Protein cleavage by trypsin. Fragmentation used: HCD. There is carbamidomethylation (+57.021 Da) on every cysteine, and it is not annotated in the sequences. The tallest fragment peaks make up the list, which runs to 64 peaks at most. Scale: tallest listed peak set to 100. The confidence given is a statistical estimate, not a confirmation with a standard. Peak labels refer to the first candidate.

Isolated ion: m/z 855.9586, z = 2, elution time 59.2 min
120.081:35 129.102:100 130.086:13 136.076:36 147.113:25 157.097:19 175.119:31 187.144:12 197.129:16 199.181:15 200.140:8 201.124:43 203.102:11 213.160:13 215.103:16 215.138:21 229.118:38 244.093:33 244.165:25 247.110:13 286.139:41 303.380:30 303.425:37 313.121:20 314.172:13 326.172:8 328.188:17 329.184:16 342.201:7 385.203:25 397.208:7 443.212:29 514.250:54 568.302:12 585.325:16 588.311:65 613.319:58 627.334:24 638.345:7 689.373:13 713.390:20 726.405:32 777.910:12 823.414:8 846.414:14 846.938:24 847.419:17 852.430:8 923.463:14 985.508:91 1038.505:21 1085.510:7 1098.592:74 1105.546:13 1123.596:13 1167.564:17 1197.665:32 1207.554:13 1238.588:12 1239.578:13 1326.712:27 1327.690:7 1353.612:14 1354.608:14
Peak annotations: 129.102 = a2; 157.097 = b2; 175.119 = y1; 201.124 = VE-CO internal; 213.160 = VI internal; 229.118 = VE internal; 286.139 = b3; 328.188 = VEV internal; 342.201 = EVI internal; 514.250 = b5; 585.325 = a6; 588.311 = y6; 613.319 = b6; 713.390 = y14^2+; 726.405 = b7; 777.910 = y15^2+; 985.508 = y10; 1098.592 = y11; 1123.596 = b11; 1197.665 = y12; 1326.712 = y13
Top candidate: GVEVEVIKPGDGGTPTR
Assignment confidence: 0.99
Modified residues: none
Chemical formula: C73H123N21O26
Mass error: +4.6 ppm
Share of listed intensity explained: 52%
Backbone bonds with an ion: 8 of 16
Observed mass: 1709.903 Da
Order not shown by the fragments: G1-V2, K8-D11, G12-T16